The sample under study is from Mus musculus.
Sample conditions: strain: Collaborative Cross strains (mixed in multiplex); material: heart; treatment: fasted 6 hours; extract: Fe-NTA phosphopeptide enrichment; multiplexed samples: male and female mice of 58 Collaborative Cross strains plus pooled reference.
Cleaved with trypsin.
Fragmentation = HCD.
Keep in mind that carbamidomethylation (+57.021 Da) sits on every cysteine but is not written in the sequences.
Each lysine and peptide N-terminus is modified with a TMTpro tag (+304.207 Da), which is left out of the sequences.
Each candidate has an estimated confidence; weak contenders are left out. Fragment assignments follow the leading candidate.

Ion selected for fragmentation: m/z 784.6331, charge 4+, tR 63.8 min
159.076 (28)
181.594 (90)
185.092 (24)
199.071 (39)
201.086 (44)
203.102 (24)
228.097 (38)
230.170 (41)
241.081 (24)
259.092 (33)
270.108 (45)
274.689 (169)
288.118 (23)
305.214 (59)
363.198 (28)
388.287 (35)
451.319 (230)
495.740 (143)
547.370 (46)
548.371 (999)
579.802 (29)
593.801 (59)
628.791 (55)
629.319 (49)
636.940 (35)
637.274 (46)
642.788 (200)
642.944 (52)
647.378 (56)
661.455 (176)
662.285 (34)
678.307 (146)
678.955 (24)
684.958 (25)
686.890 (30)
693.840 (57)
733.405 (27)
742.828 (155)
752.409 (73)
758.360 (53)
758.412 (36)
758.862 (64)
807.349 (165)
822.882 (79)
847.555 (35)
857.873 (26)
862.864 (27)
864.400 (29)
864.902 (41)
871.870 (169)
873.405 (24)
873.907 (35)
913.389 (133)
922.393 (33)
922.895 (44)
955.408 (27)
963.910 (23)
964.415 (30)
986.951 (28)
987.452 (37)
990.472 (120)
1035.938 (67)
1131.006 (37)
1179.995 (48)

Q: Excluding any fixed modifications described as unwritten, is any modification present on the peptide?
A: Yes. Mods: phosphorylation on S6.

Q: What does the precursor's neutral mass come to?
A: 3134.503 Da = 4 × (m/z − 1.00728).

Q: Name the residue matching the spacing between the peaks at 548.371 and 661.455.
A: The separation is 113.084, consistent with leucine or isoleucine (L/I) at residue mass 113.084.

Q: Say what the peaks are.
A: 548.371 (y2) | 451.319 (y1) | 642.788 (b8++) | 661.455 (y3) | 274.689 (y2++) | 871.870 (b12++) | 807.349 (b11++) | 742.828 (b10++) | 678.307 (b9++) | 495.740 (b6-H3PO4++) | 913.389 (b13-H2O++) | 990.472 (b6-H3PO4) | 822.882 (b12-H3PO4++) | 1035.938 (b16-H2O++) | 758.862 (b11-H3PO4++ 13C) | 593.801 (b8-H3PO4++) | 305.214 (intact tag) | 693.840 (b10-H3PO4++) | 647.378 (b3) | 758.360 (b11-H3PO4++) | 629.319 (b9-H3PO4++) | 1179.995 (b19-NH3++) | 270.108 (internal-SAE-H2O) | 201.086 (internal-AE) | 922.895 (b13++ 13C) | 847.555 (y5) | 873.907 (b13-H3PO4++ 13C) | 922.393 (b13++) | 259.092 (internal-EE) | 964.415 (b14-H2O++ 13C) | 159.076 (internal-TG) | 862.864 (b12-H2O++) | 873.405 (b13-H3PO4++) | 241.081 (internal-EE-H2O) | 185.092 (internal-TT-H2O) | 203.102 (internal-TT) | 963.910 (b14-H2O++) | 288.118 (internal-SAE)

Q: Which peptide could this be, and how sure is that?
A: RADNCS[+79.9663]PVAEEETTGSAESVLPK
Posterior probability: 99%